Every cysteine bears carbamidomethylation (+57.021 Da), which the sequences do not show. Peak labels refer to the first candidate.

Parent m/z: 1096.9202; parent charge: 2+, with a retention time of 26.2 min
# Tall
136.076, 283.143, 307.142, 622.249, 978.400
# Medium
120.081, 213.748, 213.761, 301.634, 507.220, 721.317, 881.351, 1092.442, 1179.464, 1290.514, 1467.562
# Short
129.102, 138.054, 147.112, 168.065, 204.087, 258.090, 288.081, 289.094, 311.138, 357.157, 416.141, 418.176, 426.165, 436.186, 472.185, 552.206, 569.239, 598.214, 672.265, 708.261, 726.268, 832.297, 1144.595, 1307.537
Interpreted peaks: 147.112 (y1+ +K) | 307.142 (y2+ +C) | 436.186 (y3+ +E) | 507.220 (y4+ +A) | 622.249 (y5+ +N[+0.9840]) | 721.317 (y6+ +V) | 881.351 (y7+ +C) | 978.400 (y8+ +P) | 1092.442 (y9+ +N) | 1179.464 (y10+ +S) | 1307.537 (y11+ +Q) | 1467.562 (y12+ +C) | 311.138 (b2+ +YF) | 426.165 (b3+ +D) | 598.214 (b5+ +GD) | 726.268 (b6+ +Q) | 129.102 (y1-H2O+) | 418.176 (y3-H2O+) | 1290.514 (y11-NH3+) | 708.261 (b6-H2O+) | 283.143 (a2+) | 258.090 (PC internal) | 288.081 (DGD internal) | 289.094 (QC internal) | 357.157 (PCV internal) | 416.141 (DGDQ internal) | 472.185 (PCVN[+0.9840] internal) | 672.265 (PCVN[+0.9840]AE internal) | 120.081 (F immonium) | 136.076 (Y immonium)
Putative peptide: YFDGDQCQSNPCVN[+0.9840]AECK
Certainty: 99%
PTMs: deamidation on N14
Share of listed intensity explained: 82%
Cleavages seen: 15 of 17
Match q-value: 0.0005
Measured neutral mass: 2191.826 Da

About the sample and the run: This one is from Xenopus laevis. Conditions of this sample: material: calvaria bone (frontoparietal); time: stage NF60 (metamorphic tadpole). Enzymatic digestion was performed using trypsin. The fragmentation method was HCD, and the measurements were made on Q Exactive HF-X.